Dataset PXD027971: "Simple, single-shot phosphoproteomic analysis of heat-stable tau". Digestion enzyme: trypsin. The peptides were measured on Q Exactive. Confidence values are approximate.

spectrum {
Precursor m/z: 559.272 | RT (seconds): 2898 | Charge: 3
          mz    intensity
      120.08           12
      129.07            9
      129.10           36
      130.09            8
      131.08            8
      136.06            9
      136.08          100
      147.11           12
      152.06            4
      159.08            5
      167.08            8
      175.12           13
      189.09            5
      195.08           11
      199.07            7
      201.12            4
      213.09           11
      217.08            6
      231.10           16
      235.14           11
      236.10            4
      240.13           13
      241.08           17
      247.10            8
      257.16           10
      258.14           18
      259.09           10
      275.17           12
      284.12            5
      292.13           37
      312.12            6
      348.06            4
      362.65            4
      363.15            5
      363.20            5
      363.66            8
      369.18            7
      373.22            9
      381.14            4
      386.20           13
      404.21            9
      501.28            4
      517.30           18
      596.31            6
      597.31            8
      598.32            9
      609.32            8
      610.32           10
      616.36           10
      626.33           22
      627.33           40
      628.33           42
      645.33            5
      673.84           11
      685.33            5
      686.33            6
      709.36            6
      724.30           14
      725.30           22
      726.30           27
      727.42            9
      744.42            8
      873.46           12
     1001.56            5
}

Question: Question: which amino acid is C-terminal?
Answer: Lysine, symbol K.

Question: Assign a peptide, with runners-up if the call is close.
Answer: EEASEEKEQVLEQK
Chance of being right: 0.99

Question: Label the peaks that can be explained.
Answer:
147.11: y1
275.17: y2
404.21: y3
517.30: y4
616.36: y5
744.42: y6
873.46: y7
1001.56: y8
501.28: y8²⁺
673.84: y11²⁺
709.36: y12²⁺
259.09: b2
129.10: y1-H2O
130.09: y1-NH3
257.16: y2-H2O
258.14: y2-NH3
386.20: y3-H2O
241.08: b2-H2O
312.12: b3-H2O
231.10: a2

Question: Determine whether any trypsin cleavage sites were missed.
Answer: 1 left uncut: after K7.